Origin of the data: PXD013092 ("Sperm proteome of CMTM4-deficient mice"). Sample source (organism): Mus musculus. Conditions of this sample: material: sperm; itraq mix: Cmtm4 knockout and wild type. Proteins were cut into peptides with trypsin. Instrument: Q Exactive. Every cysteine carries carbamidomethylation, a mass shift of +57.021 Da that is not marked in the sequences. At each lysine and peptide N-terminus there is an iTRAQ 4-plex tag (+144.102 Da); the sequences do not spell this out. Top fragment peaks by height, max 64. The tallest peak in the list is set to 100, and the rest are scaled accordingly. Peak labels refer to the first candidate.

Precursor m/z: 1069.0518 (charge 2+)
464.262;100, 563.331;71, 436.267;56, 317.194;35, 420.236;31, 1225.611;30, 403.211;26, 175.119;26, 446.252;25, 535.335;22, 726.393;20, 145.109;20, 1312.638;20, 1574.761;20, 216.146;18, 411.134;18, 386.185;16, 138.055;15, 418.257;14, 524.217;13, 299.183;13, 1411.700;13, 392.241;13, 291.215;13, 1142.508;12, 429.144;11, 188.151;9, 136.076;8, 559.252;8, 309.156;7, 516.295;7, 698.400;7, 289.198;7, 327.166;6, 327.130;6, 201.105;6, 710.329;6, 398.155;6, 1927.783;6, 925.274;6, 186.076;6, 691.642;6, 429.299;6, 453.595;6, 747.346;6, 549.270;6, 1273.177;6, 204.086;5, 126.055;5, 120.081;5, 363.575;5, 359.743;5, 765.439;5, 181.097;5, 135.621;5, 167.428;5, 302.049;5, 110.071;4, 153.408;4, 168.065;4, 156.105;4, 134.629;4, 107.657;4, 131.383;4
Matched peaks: 175.119: y1, 403.211: y3, 516.295: y4, 1225.611: y11, 1312.638: y12, 1411.700: y13, 1574.761: y14, 216.146: b1, 317.194: b2, 464.262: b3, 563.331: b4, 726.393: b5, 386.185: y3-NH3, 299.183: b2-H2O, 446.252: b3-H2O, 188.151: a1, 289.198: a2, 436.267: a3, 535.335: a4, 698.400: a5, 327.166: int PGTA, 120.081: imm F, 136.076: imm Y, 145.109: whole tag
Best candidate: ATFVYVSPGTAYYGIPMR - very high
PTMs: only the fixed ones
Calculated monoisotopic mass: 2136.0836 Da
Intensity explained: 66%
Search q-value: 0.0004
Protein: Transmembrane protein with metallophosphoesterase domain (Tmppe, D3Z286)
Measured neutral mass: 2136.089 Da
Residues whose order the peaks leave open: P8-G14, P16-M17